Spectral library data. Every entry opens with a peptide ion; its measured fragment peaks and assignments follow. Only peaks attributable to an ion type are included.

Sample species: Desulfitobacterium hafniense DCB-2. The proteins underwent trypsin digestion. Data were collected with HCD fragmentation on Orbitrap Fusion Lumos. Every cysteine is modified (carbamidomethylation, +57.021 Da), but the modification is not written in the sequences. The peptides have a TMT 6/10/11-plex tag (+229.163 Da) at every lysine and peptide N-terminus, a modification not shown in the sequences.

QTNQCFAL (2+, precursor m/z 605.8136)
> 120.082 <0.39> imm F
> 230.172 <1.00> cleaved tag
> 358.232 <0.16> b1
> 459.281 <0.12> b2
> 573.325 <0.31> b3
> 673.390 <0.12> a4
> 701.385 <0.28> b4
> 833.422 <0.13> a5
> 861.417 <0.17> b5
Estimated confidence: strong

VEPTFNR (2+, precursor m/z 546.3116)
> 120.082 <0.45> imm F
> 158.094 <0.18> y1-NH3
> 175.121 <0.77> y1
> 199.110 <0.08> internal PT
> 230.172 <1.00> cleaved tag
> 272.138 <0.23> y2-NH3
> 301.247 <0.33> a1
> 329.242 <0.42> b1
> 419.208 <0.10> y3-NH3
> 430.291 <0.20> a2
> 458.286 <0.85> b2
> 537.799 <0.10> p-NH3^2
> 555.339 <0.10> b3
> 617.310 <0.23> y5-NH3
> 628.393 <0.17> a4
> 634.336 <0.98> y5
> 638.377 <0.22> b4-H2O
> 656.388 <0.54> b4
> 745.369 <0.09> y6-H2O
> 763.380 <0.27> y6
> 775.462 <0.19> a5
> 803.457 <0.17> b5
> 917.503 <0.08> b6
Estimated confidence: very strong